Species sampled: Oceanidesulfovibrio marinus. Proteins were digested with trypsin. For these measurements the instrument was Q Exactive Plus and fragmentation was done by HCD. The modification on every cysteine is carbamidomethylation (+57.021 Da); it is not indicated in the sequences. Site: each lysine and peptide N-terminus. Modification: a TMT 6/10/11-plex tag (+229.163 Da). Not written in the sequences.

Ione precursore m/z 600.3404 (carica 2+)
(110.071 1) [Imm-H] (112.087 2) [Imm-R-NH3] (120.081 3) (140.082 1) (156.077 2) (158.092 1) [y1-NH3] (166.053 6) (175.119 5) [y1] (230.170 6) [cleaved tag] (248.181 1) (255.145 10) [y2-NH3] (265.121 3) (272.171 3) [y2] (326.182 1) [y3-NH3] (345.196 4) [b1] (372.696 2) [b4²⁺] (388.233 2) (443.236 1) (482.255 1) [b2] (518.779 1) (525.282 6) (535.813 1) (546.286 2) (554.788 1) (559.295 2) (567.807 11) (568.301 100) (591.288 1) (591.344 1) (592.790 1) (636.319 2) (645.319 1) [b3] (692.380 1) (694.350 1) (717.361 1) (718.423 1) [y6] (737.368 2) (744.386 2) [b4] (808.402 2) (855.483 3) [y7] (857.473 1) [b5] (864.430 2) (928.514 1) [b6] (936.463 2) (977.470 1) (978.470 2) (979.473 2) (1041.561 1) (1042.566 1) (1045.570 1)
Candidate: DHYVIAPR, probability 0.99
Modified residues: only the fixed ones; Molecular formula: C52[13C]4H87N14[15N]O14; Monoisotopic mass: 1198.6661 Da; Mass error: +0.1 ppm; Backbone bonds with an ion: 7 of 7; From protein: N-acetyltransferase (DQK91_07260, A0A6P1ZIR3); Precursor neutral mass: 1198.666 Da; Stretches of unproven order: none